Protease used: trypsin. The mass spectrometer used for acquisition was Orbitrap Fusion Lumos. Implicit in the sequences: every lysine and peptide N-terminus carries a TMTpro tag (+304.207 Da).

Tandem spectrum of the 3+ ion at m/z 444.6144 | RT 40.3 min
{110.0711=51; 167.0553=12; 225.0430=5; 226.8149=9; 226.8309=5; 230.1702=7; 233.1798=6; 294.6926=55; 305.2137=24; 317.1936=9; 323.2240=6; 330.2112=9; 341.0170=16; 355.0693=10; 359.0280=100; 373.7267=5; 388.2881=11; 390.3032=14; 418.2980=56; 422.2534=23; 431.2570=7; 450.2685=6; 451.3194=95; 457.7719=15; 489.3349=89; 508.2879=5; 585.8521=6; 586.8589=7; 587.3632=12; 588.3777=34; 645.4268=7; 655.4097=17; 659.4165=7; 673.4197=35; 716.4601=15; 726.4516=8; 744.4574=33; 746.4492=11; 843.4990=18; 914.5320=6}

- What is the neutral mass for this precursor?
  Applying (m/z − 1.00728) × 3 yields 1330.821 Da.

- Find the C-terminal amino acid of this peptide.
  K, lysine.

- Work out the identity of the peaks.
  451.3194 -> y1 | 588.3777 -> y2 | 294.6926 -> y2²⁺ | 659.4165 -> y3 | 330.2112 -> y3²⁺ | 746.4492 -> y4 | 373.7267 -> y4²⁺ | 843.4990 -> y5 | 422.2534 -> y5²⁺ | 914.5320 -> y6 | 457.7719 -> y6²⁺ | 418.2980 -> b1 | 489.3349 -> b2 | 673.4197 -> b4 | 744.4574 -> b5 | 655.4097 -> b4-H2O | 726.4516 -> b5-H2O | 390.3032 -> a1 | 645.4268 -> a4 | 716.4601 -> a5 | 110.0711 -> Imm-H | 305.2137 -> intact tag

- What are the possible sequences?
  IAPSAHK (confidence 99%)